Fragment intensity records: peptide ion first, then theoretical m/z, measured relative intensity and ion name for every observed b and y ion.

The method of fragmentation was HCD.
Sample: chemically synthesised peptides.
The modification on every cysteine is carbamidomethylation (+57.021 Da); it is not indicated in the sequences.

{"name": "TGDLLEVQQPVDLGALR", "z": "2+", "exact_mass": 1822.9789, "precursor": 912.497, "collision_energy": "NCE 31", "msms": {"159.08": [3, "b2"], "175.12": [9, "y1"], "274.10": [54, "b3"], "288.20": [3, "y2"], "359.24": [2, "y3"], "387.19": [26, "b4"], "416.26": [12, "y4"], "500.27": [17, "b5"], "529.35": [43, "y5"], "629.31": [20, "b6"], "644.37": [10, "y6"], "728.38": [11, "b7"], "743.44": [2, "y7"], "840.49": [100, "y8"], "856.44": [5, "b8"], "968.55": [30, "y9"], "984.50": [3, "b9"], "1096.61": [56, "y10"], "1195.68": [46, "y11"], "1324.72": [42, "y12"], "1437.81": [12, "y13"]}}

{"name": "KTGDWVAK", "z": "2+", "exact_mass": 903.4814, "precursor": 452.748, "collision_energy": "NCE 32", "msms": {"147.11": [41, "y1"], "218.15": [49, "y2"], "230.15": [4, "b2"], "317.22": [15, "y3"], "402.20": [10, "b4"], "503.30": [22, "y4"], "588.28": [16, "b5"], "618.32": [4, "y5"], "675.35": [40, "y6"], "687.35": [16, "b6"], "758.38": [19, "b7"], "776.39": [100, "y7"]}}

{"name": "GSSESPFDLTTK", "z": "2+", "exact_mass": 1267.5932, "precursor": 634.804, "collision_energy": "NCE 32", "msms": {"145.06": [10, "b2"], "147.11": [6, "y1"], "232.09": [5, "b3"], "248.16": [11, "y2"], "349.21": [19, "y3"], "361.14": [3, "b4"], "411.22": [27, "y7(2+)"], "448.17": [4, "b5"], "454.74": [9, "y8(2+)"], "462.29": [15, "y4"], "577.32": [13, "y5"], "724.39": [13, "y6"], "821.44": [100, "y7"], "908.47": [63, "y8"], "1037.52": [12, "y9"], "1124.55": [10, "y10"]}}

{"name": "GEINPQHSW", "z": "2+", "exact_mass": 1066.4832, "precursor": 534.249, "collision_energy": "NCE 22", "msms": {"187.07": [23, "b2"], "205.10": [9, "y1"], "292.13": [6, "y2"], "300.16": [22, "b3"], "327.65": [5, "y5(2+)"], "384.67": [5, "y6(2+)"], "414.20": [20, "b4"], "429.19": [10, "y3"], "441.22": [28, "y7(2+)"], "511.25": [4, "b5"], "557.25": [3, "y4"], "639.31": [2, "b6"], "654.30": [100, "y5"], "768.34": [51, "y6"], "776.37": [3, "b7"], "863.40": [8, "b8"], "881.43": [15, "y7"]}}

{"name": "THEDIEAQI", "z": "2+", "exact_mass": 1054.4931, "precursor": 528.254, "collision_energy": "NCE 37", "msms": {"132.10": [42, "y1"], "239.11": [73, "b2"], "242.10": [2, "b4(2+)"], "260.16": [5, "y2"], "363.16": [3, "b6(2+)"], "368.16": [36, "b3"], "483.18": [98, "b4"], "596.27": [76, "b5"], "725.31": [100, "b6"], "796.35": [24, "b7"], "924.41": [4, "b8"]}}

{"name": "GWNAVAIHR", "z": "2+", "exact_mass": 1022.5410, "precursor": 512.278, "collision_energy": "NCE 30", "msms": {"175.12": [20, "y1"], "244.11": [69, "b2"], "298.19": [3, "y5(2+)"], "312.18": [19, "y2"], "333.71": [3, "y6(2+)"], "358.15": [33, "b3"], "390.73": [12, "y7(2+)"], "425.26": [21, "y3"], "429.19": [28, "b4"], "483.77": [3, "y8(2+)"], "496.30": [93, "y4"], "528.26": [4, "b5"], "595.37": [78, "y5"], "599.29": [3, "b6"], "666.40": [61, "y6"], "712.38": [1, "b7"], "780.45": [100, "y7"], "849.44": [3, "b8"]}}

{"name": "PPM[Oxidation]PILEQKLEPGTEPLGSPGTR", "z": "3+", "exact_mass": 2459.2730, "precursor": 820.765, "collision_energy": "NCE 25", "msms": {"582.33": [20, "b10(2+)"], "584.80": [80, "y12(2+)"], "646.85": [100, "b11(2+)"], "784.43": [60, "y8"], "838.93": [40, "b15(2+)"], "1168.60": [80, "y12"], "1292.69": [20, "b11"]}}

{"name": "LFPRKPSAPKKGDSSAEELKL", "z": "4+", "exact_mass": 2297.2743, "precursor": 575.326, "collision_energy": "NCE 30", "msms": {"132.10": [10, "y1"], "260.20": [19, "y2"], "261.16": [16, "b2"], "373.28": [8, "y3"], "417.60": [1, "b11(3+)"], "474.95": [4, "b13(3+)"], "502.32": [3, "y4"], "503.96": [1, "b14(3+)"], "532.97": [2, "b15(3+)"], "552.96": [2, "y16(3+)"], "556.65": [6, "b16(3+)"], "588.81": [2, "y11(2+)"], "599.66": [9, "b17(3+)"], "631.37": [5, "y5"], "642.67": [30, "b18(3+)"], "680.05": [94, "y19(3+)"], "680.37": [100, "b19(3+)"], "701.38": [5, "y13(2+)"], "702.40": [5, "y6"], "711.91": [2, "b13(2+)"], "723.07": [2, "b20(3+)"], "729.07": [12, "y20(3+)"], "876.47": [3, "y8"], "897.53": [2, "b8"], "898.99": [4, "b17(2+)"], "963.51": [12, "b18(2+)"], "1020.05": [2, "b19(2+)"], "1048.52": [3, "y10"]}}

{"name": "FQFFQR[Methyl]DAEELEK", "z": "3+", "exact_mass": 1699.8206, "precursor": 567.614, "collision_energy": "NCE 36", "msms": {"147.11": [64, "y1"], "276.13": [47, "b2"], "276.16": [19, "y2"], "389.24": [25, "y3"], "423.20": [7, "b3"], "502.26": [7, "y8(2+)"], "518.28": [14, "y4"], "566.29": [14, "y9(2+)"], "639.82": [36, "y10(2+)"], "647.32": [2, "y5"], "713.35": [100, "y11(2+)"], "718.36": [8, "y6"], "777.38": [18, "y12(2+)"], "833.39": [6, "y7"], "1312.60": [2, "b10"]}}

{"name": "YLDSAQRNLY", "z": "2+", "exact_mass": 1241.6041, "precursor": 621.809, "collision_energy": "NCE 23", "msms": {"182.08": [9, "y1"], "277.15": [29, "b2"], "295.17": [6, "y2"], "392.18": [17, "b3"], "474.73": [21, "b8(2+)"], "479.21": [3, "b4"], "483.74": [1, "y8(2+)"], "531.27": [35, "b9(2+)"], "540.28": [4, "y9(2+)"], "550.25": [4, "b5"], "565.31": [9, "y4"], "678.31": [3, "b6"], "693.37": [16, "y5"], "764.40": [13, "y6"], "834.41": [7, "b7"], "851.44": [24, "y7"], "948.45": [22, "b8"], "966.46": [100, "y8"], "1061.54": [15, "b9"], "1079.55": [11, "y9"]}}

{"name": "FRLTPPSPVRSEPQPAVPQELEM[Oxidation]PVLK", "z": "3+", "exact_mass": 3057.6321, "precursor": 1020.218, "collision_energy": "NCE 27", "msms": {"456.32": [25, "y4"], "684.38": [25, "b12(2+)"], "930.51": [100, "b17(2+)"], "1228.65": [25, "b22(2+)"], "1302.17": [25, "b23(2+)"]}}

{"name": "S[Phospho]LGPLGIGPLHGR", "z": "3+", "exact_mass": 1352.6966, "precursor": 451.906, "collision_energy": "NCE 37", "msms": {"175.12": [14, "y1"], "185.10": [12, "y3(2+)"], "232.14": [23, "y2"], "241.65": [1, "y4(2+)"], "281.09": [8, "b2"], "290.17": [15, "y5(2+)"], "318.68": [37, "y6(2+)"], "338.11": [3, "b3"], "369.20": [51, "y3"], "375.22": [5, "y7(2+)"], "403.74": [18, "y8(2+)"], "460.28": [13, "y9(2+)"], "482.28": [23, "y4"], "508.80": [2, "y10(2+)"], "537.31": [3, "y11(2+)"], "579.34": [36, "y5"], "636.36": [100, "y6"], "749.44": [17, "y7"], "806.46": [71, "y8"], "919.55": [25, "y9"]}}